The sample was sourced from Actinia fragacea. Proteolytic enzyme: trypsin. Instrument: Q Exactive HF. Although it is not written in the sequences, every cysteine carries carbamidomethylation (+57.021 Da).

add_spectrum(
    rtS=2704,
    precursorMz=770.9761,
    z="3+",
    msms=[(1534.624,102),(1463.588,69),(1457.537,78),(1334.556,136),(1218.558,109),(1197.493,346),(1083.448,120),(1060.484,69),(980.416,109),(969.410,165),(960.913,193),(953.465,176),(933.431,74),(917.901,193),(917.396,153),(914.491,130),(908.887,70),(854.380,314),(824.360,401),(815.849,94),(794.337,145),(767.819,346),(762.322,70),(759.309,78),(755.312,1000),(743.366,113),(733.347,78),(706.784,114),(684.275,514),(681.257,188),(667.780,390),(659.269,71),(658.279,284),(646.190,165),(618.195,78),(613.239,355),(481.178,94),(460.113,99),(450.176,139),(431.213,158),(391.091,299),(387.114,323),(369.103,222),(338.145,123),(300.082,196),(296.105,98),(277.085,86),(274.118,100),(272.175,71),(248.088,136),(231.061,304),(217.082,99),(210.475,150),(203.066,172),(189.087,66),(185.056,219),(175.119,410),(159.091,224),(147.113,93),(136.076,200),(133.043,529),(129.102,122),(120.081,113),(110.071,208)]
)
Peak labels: 110.071 -> immonium H; 133.043 -> immonium C(cam); 136.076 -> immonium Y; 159.091 -> immonium W; 175.119 -> y1; 203.066 -> a2; 231.061 -> b2; 274.118 -> internal SW; 338.145 -> internal AEH; 391.091 -> b3; 450.176 -> y3; 460.113 -> b4-H2O; 481.178 -> internal HNND; 613.239 -> y4; 646.190 -> b5-H2O; 659.269 -> y11-NH3++; 667.780 -> y11++; 684.275 -> y5; 755.312 -> y6; 759.309 -> y13-NH3++; 767.819 -> y13++; 815.849 -> y14-NH3++; 824.360 -> y14++; 854.380 -> y7; 908.887 -> y15-NH3++; 917.396 -> y15++; 917.901 -> y15++ M+1; 960.913 -> y16++; 969.410 -> y8; 1083.448 -> y9; 1197.493 -> y10; 1334.556 -> y11; 1457.537 -> b12; 1463.588 -> y12; 1534.624 -> y13
Peptide: DDCSWIAEHNNDVAAYCDR
Assignment confidence: confident, 99%
Modifications: only the fixed ones
Monoisotopic mass: 2309.9066 Da
Mass error: -0.1 ppm
Matched intensity: 68%
Cleavages seen: 16 of 18
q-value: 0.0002
Order not fixed by the main ion series: C17-D18